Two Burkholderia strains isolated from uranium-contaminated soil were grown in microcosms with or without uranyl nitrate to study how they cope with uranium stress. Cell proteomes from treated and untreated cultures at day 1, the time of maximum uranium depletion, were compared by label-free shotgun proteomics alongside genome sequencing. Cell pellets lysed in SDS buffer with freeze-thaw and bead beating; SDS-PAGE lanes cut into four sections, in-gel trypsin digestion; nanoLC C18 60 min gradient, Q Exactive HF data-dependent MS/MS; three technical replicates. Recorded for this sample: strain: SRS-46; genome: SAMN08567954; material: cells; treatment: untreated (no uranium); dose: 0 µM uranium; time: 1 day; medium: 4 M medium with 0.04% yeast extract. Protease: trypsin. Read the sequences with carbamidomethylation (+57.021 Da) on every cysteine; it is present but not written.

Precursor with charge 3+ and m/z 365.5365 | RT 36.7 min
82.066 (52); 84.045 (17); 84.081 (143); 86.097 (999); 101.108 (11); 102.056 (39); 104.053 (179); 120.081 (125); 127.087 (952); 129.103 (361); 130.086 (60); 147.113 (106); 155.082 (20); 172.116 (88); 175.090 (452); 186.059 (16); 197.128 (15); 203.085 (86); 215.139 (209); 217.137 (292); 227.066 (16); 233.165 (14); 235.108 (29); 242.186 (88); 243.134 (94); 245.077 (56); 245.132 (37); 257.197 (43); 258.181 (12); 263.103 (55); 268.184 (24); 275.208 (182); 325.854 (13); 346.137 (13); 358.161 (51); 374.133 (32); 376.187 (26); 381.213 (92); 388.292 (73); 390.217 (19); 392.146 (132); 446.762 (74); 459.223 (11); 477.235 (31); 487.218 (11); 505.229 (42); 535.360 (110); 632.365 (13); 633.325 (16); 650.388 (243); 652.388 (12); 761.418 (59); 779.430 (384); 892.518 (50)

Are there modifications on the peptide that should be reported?
Negative.

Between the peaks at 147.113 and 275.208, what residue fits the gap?
The step is 128.095; lysine (K) has residue mass 128.095 and matches it.

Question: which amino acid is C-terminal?
It is lysine (K).

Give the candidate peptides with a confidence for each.
AMIEDFLKK
Estimated confidence: confident, 99%

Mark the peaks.
147.113: y1
275.208: y2
388.292: y3
535.360: y4
268.184: y4²⁺
650.388: y5
779.430: y6
390.217: y6²⁺
892.518: y7
446.762: y7²⁺
203.085: b2
129.103: y1-H2O
130.086: y1-NH3
257.197: y2-H2O
258.181: y2-NH3
761.418: y6-H2O
381.213: y6-H2O²⁺
175.090: a2
215.139: internal IE-CO
217.137: internal MI-CO
227.066: internal ED-H2O
235.108: internal DF-CO
242.186: internal LK
243.134: internal IE
245.077: internal ED
245.132: internal MI
263.103: internal DF
358.161: internal IED
374.133: internal EDF-H2O
376.187: internal DFL
392.146: internal EDF
505.229: internal IEDF
84.045: imm(E-H2O)
84.081: imm(K-NH3)
86.097: imm(L/I)
101.108: imm(K)
102.056: imm(E)
104.053: imm(M)
120.081: imm(F)

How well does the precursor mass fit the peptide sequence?
Expected m/z 365.5353; deviation +3.2 ppm.

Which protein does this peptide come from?
peptidylprolyl isomerase (WI38_02790, A0A102L0J0, Burkholderia ubonensis), residues 100 to 108; number of other genes with the same peptide: 3.

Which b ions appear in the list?
b2.

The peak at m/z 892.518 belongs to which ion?
m/z 892.518 is y7: the last 7 residues (IEDFLKK), charge 1+.